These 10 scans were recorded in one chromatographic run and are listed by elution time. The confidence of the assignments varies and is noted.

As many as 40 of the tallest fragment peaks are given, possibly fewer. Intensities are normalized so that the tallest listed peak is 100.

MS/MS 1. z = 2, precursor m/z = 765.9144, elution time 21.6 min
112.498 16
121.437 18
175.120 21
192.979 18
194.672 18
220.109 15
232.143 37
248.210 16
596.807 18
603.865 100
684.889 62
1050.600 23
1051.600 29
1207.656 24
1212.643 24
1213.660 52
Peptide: not identified
Precursor neutral mass: 1529.814 Da

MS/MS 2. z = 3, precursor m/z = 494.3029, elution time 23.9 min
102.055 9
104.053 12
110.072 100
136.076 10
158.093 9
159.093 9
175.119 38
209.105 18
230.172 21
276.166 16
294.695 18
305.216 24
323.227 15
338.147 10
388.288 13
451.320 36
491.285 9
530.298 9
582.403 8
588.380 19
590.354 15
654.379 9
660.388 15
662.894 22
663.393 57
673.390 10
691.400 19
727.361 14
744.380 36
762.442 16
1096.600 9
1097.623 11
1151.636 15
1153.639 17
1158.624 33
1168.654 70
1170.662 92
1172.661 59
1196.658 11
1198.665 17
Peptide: [TMTpro]-K[TMTpro]PTGQWR
Confidence: tentative, 55%
Precursor neutral mass: 1479.887 Da
Fragment assignments: y1 = 175.119, y6 = 744.380, y1-NH3 = 158.093, y6-NH3 = 727.361, imm. W = 159.093, cleaved tag = 305.216

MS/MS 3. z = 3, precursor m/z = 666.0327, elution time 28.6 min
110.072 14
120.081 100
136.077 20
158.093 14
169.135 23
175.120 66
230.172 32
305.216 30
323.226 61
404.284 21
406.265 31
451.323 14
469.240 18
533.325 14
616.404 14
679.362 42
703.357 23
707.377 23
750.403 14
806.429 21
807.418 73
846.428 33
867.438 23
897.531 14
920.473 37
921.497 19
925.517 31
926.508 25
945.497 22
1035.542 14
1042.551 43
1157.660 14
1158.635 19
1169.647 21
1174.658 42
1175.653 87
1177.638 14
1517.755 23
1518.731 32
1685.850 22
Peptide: unassigned
Precursor neutral mass: 1995.076 Da

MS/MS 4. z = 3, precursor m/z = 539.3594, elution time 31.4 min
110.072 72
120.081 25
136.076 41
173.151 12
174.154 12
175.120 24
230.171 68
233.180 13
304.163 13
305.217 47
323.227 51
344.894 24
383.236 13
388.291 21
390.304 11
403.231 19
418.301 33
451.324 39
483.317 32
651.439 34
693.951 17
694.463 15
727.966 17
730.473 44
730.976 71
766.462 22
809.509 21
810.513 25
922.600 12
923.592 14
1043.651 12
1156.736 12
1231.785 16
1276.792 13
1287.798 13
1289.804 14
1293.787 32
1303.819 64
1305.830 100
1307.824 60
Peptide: [TMTpro]-IK[TMTpro]DILIHR
Confidence: tentative, 50%
Precursor neutral mass: 1615.056 Da
Fragment assignments: y1 = 175.120, y5 = 651.439, y6 = 766.462, b1 = 418.301, b3 2+ = 483.317, a1 = 390.304, imm. H = 110.072, cleaved tag = 305.217

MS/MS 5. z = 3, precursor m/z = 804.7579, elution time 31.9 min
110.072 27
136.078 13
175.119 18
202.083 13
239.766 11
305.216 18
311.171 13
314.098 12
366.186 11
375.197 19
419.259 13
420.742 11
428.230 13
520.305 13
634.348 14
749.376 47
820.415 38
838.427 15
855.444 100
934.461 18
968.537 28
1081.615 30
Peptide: no reliable match
Precursor neutral mass: 2411.252 Da

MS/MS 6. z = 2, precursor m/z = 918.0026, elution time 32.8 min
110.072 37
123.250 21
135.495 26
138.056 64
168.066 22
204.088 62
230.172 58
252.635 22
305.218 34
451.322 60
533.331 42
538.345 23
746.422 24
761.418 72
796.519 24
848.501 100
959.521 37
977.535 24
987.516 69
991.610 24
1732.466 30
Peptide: [TMTpro]-MDLAIEEMFK[TMTpro]
Confidence: speculative, 35%
Precursor neutral mass: 1833.991 Da
Fragment assignments: y1 = 451.322, y5 = 987.516, b5 = 848.501, b6 = 977.535, b6-H2O = 959.521

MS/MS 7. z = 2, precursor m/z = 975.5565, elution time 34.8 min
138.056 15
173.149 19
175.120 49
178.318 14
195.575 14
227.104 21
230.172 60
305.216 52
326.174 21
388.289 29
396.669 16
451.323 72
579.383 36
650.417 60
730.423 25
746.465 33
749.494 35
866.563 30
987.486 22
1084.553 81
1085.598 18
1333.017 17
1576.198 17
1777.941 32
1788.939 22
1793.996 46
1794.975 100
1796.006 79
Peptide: [TMTpro]-EK[TMTpro]PPC[Carbamidomethyl]LAELER
Confidence: good, 90%
Molecular formula: C73[13C]14H146N18[15N]4O25S | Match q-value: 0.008 | Organism: Mus musculus | Precursor neutral mass: 1949.098 Da
Fragment assignments: y1 = 175.120, y9 = 1084.553, b2 = 866.563, cleaved tag = 305.216

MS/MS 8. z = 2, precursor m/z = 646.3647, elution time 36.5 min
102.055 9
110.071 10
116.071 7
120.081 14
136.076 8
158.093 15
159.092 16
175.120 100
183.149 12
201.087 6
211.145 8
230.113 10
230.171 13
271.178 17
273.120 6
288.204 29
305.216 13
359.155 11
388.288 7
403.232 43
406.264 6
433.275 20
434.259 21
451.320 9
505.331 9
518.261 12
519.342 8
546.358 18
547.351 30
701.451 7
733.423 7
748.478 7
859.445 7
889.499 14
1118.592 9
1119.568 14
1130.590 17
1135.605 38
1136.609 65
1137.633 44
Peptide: [TMTpro]-QLVEDLDR
Confidence: fair, 80%
Precursor neutral mass: 1290.715 Da
Fragment assignments: y1 = 175.120, y3 = 403.232, y4 = 518.261, b1 = 433.275, b2 = 546.358, b5 = 889.499, y1-NH3 = 158.093, y2-NH3 = 273.120, imm. E = 102.055, cleaved tag = 305.216

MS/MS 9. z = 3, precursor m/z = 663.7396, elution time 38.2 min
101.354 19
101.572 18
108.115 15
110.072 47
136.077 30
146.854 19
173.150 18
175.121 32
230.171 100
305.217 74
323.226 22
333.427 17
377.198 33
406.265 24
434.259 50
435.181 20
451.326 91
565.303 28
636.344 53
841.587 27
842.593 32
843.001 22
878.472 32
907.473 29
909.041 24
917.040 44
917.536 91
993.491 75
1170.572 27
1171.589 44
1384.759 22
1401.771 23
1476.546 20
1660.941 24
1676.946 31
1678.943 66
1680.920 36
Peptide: [TMTpro]-EMALEDLK[TMTpro]K[TMTpro]
Confidence: good, 85%
Molecular formula: C70[13C]21H156N14[15N]6O25S | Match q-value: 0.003 | Organism: Mus musculus | Precursor neutral mass: 1988.197 Da
Fragment assignments: y1 = 451.326, b1 = 434.259, b2 = 565.303, b3 = 636.344, b5 = 878.472, b6 = 993.491, a1 = 406.265, cleaved tag = 305.217

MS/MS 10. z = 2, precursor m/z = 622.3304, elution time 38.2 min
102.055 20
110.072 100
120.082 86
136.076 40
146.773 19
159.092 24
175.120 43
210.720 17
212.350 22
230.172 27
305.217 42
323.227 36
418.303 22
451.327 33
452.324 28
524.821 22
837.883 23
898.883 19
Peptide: no peptide assigned
Precursor neutral mass: 1242.646 Da

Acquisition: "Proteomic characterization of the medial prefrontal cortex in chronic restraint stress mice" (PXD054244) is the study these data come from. This one is from Mus musculus. The sample: material: medial prefrontal cortex. Peptides were generated by digestion with trypsin. Run on Orbitrap Fusion Lumos.